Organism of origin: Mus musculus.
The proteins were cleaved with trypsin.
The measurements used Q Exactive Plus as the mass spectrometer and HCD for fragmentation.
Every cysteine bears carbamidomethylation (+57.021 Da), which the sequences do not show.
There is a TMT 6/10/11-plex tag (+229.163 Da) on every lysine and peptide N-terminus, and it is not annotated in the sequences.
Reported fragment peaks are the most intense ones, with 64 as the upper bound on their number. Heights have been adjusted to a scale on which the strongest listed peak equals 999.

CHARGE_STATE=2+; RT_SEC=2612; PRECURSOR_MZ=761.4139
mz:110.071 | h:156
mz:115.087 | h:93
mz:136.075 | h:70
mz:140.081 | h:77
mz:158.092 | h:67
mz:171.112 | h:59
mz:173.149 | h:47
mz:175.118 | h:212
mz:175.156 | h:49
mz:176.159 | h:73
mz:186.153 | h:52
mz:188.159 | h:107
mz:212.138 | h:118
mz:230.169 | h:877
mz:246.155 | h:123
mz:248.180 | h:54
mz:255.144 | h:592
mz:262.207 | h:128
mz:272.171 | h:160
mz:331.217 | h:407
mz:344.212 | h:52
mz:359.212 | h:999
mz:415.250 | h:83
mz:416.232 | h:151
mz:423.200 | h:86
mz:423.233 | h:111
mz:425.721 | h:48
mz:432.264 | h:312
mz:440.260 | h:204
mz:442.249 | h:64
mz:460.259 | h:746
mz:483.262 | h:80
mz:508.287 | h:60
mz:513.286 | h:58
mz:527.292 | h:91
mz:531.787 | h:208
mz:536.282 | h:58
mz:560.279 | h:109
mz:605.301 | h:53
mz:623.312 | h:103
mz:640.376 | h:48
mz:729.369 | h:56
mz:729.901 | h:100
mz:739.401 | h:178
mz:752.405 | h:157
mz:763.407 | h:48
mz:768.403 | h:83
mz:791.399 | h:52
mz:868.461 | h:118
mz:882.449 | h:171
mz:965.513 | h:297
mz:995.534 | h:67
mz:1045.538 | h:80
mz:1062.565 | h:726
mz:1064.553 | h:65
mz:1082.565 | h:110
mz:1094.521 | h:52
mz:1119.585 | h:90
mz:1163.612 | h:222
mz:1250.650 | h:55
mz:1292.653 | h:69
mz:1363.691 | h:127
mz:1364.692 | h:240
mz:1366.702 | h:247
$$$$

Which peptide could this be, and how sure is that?
ETPPGGNLSPAPR [99%]

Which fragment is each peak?
175.118 is y1, 272.171 is y2, 440.260 is y4, 527.292 is y5, 640.376 is y6, 868.461 is y9, 965.513 is y10, 483.262 is y10^2, 1062.565 is y11, 531.787 is y11^2, 1163.612 is y12, 359.212 is b1, 460.259 is b2, 768.403 is b6, 882.449 is b7, 995.534 is b8, 1082.565 is b9, 1250.650 is b11, 158.092 is y1-NH3, 255.144 is y2-NH3, 423.233 is y4-NH3, 1045.538 is y11-NH3, 442.249 is b2-H2O, 1064.553 is b9-H2O, 331.217 is a1, 432.264 is a2, 752.405 is prec-H2O^2, 423.200 is internal PPGGN, 536.282 is internal PPGGNL, 230.169 is whole tag

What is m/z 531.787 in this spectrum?
m/z 531.787 is due to y11^2, that is, the last 11 residues (PPGGNLSPAPR), charge 2+.

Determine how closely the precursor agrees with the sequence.
The error is -1.1 ppm relative to the theoretical m/z of 761.4148.

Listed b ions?
b1, b2, b6, b7, b8, b9 and b11.

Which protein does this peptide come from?
Protein PRRC2A (Prrc2a, Q7TSC1), residues 994 to 1006.